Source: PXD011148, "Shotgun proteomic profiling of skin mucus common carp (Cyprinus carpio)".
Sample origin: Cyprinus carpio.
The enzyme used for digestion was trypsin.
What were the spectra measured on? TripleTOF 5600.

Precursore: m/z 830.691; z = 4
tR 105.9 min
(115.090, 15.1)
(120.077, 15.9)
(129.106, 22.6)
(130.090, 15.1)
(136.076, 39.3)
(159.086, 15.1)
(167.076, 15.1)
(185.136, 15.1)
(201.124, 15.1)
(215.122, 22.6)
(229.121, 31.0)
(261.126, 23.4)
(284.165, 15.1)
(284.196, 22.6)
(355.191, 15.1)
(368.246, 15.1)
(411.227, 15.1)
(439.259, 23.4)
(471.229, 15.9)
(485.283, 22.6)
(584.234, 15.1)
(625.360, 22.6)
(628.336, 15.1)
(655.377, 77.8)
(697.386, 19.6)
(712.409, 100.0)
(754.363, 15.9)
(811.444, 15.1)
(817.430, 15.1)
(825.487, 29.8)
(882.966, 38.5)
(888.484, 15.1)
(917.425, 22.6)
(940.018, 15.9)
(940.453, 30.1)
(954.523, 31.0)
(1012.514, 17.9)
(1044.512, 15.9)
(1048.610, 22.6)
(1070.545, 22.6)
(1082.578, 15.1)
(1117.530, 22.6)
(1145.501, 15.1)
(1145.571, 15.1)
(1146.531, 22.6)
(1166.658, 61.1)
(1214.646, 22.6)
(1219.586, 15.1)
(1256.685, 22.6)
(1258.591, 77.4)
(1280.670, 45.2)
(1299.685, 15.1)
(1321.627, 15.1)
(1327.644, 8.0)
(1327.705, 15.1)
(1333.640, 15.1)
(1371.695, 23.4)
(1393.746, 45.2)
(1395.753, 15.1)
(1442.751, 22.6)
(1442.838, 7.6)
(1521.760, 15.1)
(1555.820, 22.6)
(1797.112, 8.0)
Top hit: VEWTDAERSAIIALWGKLNPDELGPQALAR [fairly high, 90%]
Share of listed intensity explained: 41%; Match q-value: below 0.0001; Observed mass: 3318.735 Da; Order not fixed by the main ion series: V1-E2, W3-A10, W15-K17, N19-D21, P25-R30
Peak annotations: 201.12: a2, 229.12: b2, 655.38: y6, 697.39: y13^2+, 712.41: y7, 825.49: y8, 882.97: y16^2+, 954.52: y9, 1117.53: a10, 1145.50: b10, 1258.59: b11, 1280.67: y12, 1371.70: b12, 1393.75: y13, 1442.75: b13, 1555.82: b14